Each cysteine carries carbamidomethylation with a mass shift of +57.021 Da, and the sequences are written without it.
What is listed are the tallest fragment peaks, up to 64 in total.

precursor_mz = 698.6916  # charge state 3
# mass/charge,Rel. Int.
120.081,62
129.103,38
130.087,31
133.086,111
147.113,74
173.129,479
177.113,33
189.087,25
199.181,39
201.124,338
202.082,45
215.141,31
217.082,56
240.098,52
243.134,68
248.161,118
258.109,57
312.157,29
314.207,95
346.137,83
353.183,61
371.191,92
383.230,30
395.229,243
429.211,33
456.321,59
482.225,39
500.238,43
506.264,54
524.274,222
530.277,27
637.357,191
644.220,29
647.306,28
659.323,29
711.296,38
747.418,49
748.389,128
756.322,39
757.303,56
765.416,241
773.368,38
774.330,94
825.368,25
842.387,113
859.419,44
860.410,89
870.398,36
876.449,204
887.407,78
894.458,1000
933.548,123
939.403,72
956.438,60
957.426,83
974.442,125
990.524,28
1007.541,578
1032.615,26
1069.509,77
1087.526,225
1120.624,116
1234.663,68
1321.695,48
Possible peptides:
1. SLLSEENSNLIEQLEFTK	firm, 99%
Molecular formula: C91H148N22O34; Calculated mass: 2093.0528 Da; Mass error: +0.1 ppm; Share of listed intensity explained: 82%; Source protein: Golgin subfamily A member 2 (LOC113501252, A0A7E5WBU3); Measured neutral mass: 2093.053 Da
Peaks accounted for: y1 at 147.113 | y2 at 248.161 | y3 at 395.229 | y4 at 524.274 | y5 at 637.357 | y6 at 765.416 | y7 at 894.458 | y8 at 1007.541 | y9 at 1120.624 | y10 at 1234.663 | y11 at 1321.695 | b2 at 201.124 | b3 at 314.207 | b5 at 530.277 | b6 at 659.323 | b7 at 773.368 | b9 at 974.442 | b10 at 1087.526 | y1-H2O at 129.103 | y1-NH3 at 130.087 | y4-H2O at 506.264 | y6-NH3 at 748.389 | y7-H2O at 876.449 | y8-NH3 at 990.524 | b4-H2O at 383.230 | b8-H2O at 842.387 | b9-H2O at 956.438 | b9-NH3 at 957.426 | b10-H2O at 1069.509 | a2 at 173.129 | int. SE-CO at 189.087 | int. NS at 202.082 | int. IE-CO at 215.141 | int. SE at 217.082 | int. EQ-H2O at 240.098 | int. IE at 243.134 | int. EQ at 258.109 | int. IEQ-H2O at 353.183 | int. IEQ at 371.191 | int. NSNL at 429.211 | int. EQLE at 500.238 | Imm-F at 120.081

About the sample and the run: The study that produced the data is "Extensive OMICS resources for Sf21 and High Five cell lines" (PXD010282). Organisms in this study: Spodoptera frugiperda and Trichoplusia ni. Conditions of this sample: strain: High Five; material: cells; extract: tryptic peptides, high pH reversed-phase prefractionated; method: MaxQuant Andromeda peak list, HCD FTMS. Enzymatic digestion was performed using trypsin. Charge deconvolution was applied to those fragments whose charge was readable.